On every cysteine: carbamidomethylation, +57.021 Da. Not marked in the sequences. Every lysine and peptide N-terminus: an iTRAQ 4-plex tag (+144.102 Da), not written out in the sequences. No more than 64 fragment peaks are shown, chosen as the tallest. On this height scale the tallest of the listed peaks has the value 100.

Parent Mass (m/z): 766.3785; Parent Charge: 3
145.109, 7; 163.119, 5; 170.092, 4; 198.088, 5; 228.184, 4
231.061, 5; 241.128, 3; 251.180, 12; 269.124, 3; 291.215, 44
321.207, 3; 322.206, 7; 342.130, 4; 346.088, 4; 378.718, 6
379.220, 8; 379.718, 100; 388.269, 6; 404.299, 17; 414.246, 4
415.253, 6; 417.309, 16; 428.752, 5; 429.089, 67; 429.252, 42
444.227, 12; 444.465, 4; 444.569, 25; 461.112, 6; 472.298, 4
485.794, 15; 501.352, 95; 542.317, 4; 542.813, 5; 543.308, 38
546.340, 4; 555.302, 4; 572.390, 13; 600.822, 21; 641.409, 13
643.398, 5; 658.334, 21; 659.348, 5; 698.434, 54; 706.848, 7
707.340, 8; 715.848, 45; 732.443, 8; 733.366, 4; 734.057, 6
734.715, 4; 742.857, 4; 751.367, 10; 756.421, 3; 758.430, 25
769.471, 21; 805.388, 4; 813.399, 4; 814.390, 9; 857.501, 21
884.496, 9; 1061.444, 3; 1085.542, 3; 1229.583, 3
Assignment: KPEDVLDDDDAGS(+79.97)APLK (confidence 0.99)
Modified residues: phosphorylation on S13 | Chemical formula: C87[13C]9H158N22[15N]3O37P | Calculated mass: 2296.1201 Da | Explained intensity: 75% | Protein: Basigin (BSG, P35613) | Location: 350-366 | Order not shown by the fragments: P2-E3, G12-S13
Identified fragments: y1 = 291.215; y2 = 404.299; y3 = 501.352; y3(2+) = 251.180; y4 = 572.390; b1 = 417.309; b3 = 643.398; b3(2+) = 322.206; b4 = 758.430; b4(2+) = 379.718; b5 = 857.501; b5(2+) = 429.252; b6(2+) = 485.794; b7(2+) = 543.308; b8(2+) = 600.822; b9(2+) = 658.334; b10(2+) = 715.848; b11(2+) = 751.367; y5-H3PO4 = 641.409; y5-H3PO4(2+) = 321.207; y6-H3PO4 = 698.434; y7-H3PO4 = 769.471; y8-H3PO4 = 884.496; y11-H3PO4 = 1229.583; b10-H2O(2+) = 706.848; b10-NH3(2+) = 707.340; b11-NH3(2+) = 742.857; b13-H3PO4(2+) = 814.390; int DD = 231.061; int PED = 342.130; int DDD = 346.088; int DDDD = 461.112; whole tag = 145.109

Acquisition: This one is from Homo sapiens. Quantitative phosphoproteomics comparing a metastatic clone of the colorectal cancer cell line HCT116 with its non-metastatic parent clone. The protein sample was treated with trypsin for digestion. What were the spectra measured on? LTQ Orbitrap Velos.